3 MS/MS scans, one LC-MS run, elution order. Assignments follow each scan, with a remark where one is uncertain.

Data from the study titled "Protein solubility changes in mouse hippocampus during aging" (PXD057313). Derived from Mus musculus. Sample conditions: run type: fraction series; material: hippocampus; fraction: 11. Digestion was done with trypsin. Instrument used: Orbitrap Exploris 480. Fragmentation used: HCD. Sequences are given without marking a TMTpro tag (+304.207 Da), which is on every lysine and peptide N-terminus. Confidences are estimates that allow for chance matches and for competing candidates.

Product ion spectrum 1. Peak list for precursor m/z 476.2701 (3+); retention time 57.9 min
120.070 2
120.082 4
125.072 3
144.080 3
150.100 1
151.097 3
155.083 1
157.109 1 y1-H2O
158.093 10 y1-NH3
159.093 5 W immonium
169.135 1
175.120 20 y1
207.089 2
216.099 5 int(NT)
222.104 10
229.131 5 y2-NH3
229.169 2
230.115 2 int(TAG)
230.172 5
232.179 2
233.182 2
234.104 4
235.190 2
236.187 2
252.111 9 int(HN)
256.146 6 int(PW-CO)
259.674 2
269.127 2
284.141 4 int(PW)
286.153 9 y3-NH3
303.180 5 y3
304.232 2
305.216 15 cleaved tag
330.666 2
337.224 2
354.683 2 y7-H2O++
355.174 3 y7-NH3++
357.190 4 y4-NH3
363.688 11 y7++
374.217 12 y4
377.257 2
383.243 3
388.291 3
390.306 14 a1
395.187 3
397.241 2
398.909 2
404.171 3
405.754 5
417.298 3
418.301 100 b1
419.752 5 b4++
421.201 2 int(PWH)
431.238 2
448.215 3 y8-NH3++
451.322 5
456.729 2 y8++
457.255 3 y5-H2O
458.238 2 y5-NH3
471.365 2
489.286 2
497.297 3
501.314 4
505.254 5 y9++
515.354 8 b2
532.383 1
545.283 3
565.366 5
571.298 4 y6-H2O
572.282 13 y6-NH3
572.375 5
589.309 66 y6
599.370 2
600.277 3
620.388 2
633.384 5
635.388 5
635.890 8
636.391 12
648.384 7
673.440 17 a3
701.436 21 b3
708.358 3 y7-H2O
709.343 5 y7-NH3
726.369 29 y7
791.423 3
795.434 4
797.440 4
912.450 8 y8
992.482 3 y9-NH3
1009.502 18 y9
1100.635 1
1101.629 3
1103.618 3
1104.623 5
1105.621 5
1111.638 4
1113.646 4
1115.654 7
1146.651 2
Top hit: LPWHNTAGAR [0.95]
Monoisotopic mass: 1425.7802 Da
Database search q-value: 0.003
Protein match: Protein TANC1 (Tanc1, B9EJ77)
Measured neutral mass: 1425.788 Da

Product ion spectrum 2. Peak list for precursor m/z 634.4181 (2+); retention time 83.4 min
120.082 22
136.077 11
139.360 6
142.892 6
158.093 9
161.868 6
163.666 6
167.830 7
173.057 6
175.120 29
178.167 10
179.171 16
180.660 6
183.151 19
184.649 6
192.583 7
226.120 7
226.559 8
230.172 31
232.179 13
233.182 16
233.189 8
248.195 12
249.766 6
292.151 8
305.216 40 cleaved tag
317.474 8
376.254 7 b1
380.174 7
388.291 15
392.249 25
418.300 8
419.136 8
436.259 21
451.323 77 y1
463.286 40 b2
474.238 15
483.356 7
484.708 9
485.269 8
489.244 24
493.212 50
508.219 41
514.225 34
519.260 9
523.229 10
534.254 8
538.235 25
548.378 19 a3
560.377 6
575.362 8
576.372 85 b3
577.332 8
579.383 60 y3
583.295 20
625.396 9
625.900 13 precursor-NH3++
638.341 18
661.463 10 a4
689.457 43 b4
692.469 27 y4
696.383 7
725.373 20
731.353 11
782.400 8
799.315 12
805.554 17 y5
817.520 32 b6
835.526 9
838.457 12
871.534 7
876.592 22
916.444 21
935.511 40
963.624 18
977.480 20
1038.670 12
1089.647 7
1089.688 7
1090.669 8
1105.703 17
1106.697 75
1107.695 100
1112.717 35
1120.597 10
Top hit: ASLLAGK [0.55] or none of these [0.45]
Measured neutral mass: 1266.822 Da

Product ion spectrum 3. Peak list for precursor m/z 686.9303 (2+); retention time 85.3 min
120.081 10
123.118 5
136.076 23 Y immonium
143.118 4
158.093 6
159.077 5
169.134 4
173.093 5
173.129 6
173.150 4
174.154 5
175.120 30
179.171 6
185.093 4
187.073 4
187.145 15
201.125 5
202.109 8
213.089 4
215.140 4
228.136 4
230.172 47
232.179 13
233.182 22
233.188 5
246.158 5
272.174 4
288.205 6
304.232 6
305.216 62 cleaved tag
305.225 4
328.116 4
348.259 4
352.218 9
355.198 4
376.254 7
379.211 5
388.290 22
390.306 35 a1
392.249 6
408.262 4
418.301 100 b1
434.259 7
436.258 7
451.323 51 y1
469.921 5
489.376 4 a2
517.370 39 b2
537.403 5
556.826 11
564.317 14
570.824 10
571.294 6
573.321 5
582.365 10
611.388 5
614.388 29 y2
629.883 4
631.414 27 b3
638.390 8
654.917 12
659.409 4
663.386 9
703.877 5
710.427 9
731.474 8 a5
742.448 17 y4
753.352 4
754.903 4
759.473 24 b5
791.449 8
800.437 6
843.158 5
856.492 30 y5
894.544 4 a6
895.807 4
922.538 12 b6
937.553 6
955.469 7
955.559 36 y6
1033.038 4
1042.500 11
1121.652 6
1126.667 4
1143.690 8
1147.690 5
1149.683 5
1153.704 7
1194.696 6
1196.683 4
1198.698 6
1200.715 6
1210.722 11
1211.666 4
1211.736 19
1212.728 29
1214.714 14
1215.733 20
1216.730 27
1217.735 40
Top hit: IVNGAYK [0.40] or none of these [0.60]
Measured neutral mass: 1371.846 Da